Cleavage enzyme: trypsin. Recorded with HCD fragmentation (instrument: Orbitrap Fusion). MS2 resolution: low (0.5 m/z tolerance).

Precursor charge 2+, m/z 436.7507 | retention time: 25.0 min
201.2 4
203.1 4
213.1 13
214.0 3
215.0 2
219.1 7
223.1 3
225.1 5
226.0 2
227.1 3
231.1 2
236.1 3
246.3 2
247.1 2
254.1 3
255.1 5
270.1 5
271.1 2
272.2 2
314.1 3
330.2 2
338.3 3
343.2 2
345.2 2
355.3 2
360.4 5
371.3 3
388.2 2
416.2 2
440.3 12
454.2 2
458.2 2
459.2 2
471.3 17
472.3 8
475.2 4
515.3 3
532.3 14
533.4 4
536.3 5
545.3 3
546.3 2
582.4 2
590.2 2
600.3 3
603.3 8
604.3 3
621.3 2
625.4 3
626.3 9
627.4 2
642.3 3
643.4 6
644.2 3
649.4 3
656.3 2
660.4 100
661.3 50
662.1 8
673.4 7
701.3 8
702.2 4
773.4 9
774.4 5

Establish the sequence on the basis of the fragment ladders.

The precursor is at m/z 436.7507, its charge is 2+, and its neutral mass is 871.487 Da.

y series read C-terminus first; origin at water plus a proton (19.018):
y? 388.2: +369.2 = a gap of unknown composition
y? 475.2: +87.0 = S
y? 532.3: +57.1 = G
y? 603.3: +71.0 = A
y? 660.4: +57.1 = G
y? 773.4: +113.0 = L/I
Subtract the last y ion from the whole peptide (MH+): 99.1 = V

In the b series, reading runs from the N-terminus and begins at a proton (1.007):
b2 213.1: +212.1 = a mass that would fit D + P, or L/I + V
b3 270.1: +57.0 = G

Sequence with mass gaps: VLGAGS[gap 369.2]. Mass does not tell L from I, so L stands for either.

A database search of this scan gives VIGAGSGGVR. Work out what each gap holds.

- GGVR: calculated 369.212, observed 369.2
The peptide's calculated mass is 871.488 Da.

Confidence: confident
Peak annotations:
388.2,y4
475.2,y5
532.3,y6
603.3,y7
660.4,y8
773.4,y9
213.1,b2
270.1,b3
314.1,y3-17
458.2,y5-17
642.3,y8-18
533.4,y6 isotope
604.3,y7 isotope
661.3,y8 isotope
774.4,y9 isotope